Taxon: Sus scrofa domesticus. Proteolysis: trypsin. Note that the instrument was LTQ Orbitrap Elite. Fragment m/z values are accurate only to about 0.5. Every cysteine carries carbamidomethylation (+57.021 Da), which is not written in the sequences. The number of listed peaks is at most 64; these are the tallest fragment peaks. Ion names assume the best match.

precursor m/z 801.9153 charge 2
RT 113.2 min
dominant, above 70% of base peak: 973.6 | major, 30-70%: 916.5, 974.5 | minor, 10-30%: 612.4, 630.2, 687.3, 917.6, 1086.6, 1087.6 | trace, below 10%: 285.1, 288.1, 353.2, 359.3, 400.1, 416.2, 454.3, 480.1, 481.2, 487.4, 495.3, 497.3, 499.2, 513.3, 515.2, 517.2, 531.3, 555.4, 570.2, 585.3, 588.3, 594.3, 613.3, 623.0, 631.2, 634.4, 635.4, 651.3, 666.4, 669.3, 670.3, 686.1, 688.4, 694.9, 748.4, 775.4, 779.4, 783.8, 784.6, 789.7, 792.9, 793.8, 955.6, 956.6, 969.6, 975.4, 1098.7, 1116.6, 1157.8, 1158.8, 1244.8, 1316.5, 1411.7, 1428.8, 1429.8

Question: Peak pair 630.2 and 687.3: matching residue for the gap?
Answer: The separation is 57.1, consistent with glycine (G) at residue mass 57.0.

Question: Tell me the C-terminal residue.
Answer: Arginine, written R.

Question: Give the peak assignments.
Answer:
- 288.1: y2
- 487.4: y4
- 499.2: b6-H2O
- 517.2: b6
- 612.4: b7-H2O
- 613.3: b7-H2O isotope
- 623.0: y12²⁺
- 630.2: b7
- 631.2: b7 isotope
- 634.4: y5
- 635.4: y5 isotope
- 666.4: y13²⁺
- 669.3: b8-H2O
- 670.3: b8-H2O isotope
- 687.3: b8
- 688.4: b8 isotope
- 694.9: y14²⁺
- 748.4: y6
- 916.5: y8
- 917.6: y8 isotope
- 956.6: y9-NH3
- 969.6: b11
- 973.6: y9
- 974.5: y9 isotope
- 1086.6: y10
- 1087.6: y10 isotope
- 1116.6: b12
- 1157.8: y11
- 1428.8: b15
- 1429.8: b15 isotope

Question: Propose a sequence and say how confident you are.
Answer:
  VDGSSALGPANFQAIR - 99%

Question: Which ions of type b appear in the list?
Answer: b6, b7, b8, b11, b12 and b15.

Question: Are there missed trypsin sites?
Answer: Count: 0.